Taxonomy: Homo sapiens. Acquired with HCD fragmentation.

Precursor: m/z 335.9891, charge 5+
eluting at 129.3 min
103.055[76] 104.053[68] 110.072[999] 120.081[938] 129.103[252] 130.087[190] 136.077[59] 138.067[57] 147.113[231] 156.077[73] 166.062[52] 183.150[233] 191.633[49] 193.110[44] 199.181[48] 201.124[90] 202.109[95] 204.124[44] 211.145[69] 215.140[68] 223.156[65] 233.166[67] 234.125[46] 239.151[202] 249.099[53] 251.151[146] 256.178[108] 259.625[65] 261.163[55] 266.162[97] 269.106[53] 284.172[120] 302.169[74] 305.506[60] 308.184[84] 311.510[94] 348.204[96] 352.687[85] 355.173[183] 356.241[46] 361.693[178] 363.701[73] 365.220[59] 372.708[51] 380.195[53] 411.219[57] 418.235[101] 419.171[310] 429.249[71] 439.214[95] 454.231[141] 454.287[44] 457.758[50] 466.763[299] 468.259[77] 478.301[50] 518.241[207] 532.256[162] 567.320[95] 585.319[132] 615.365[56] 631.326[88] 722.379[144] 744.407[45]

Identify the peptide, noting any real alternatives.
VRM[+15.9949]DLLPLHMGLHK - secure

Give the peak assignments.
147.113 = y1 | 284.172 = y2 | 585.319 = y5 | 722.379 = y6 | 361.693 = y6 2+ | 418.235 = y7 2+ | 466.763 = y8 2+ | 311.510 = y8 3+ | 256.178 = b2 | 202.109 = b3 2+ | 518.241 = b4 | 259.625 = b4 2+ | 631.326 = b5 | 744.407 = b6 | 372.708 = b6 2+ | 129.103 = y1-H2O | 130.087 = y1-NH3 | 266.162 = y2-H2O | 239.151 = b2-NH3 | 363.701 = b6-H2O 2+ | 183.150 = internal-LP-CO | 211.145 = internal-LP | 223.156 = internal-LH-CO | 251.151 = internal-LH | 269.106 = internal-HM | 348.204 = internal-PLH | 419.171 = internal-RM[+15.9949]D | 439.214 = internal-LHMG | 532.256 = internal-RM[+15.9949]DL | 104.053 = immonium M | 110.072 = immonium H

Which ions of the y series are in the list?
y1, y2, y5, y6, y7 and y8.

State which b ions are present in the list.
b2, b3, b4, b5 and b6.

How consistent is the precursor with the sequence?
The theoretical value, m/z 335.9885, yields a relative error of +1.7 ppm.

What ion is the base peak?
That's immonium H at m/z 110.072, in other words the immonium ion of histidine.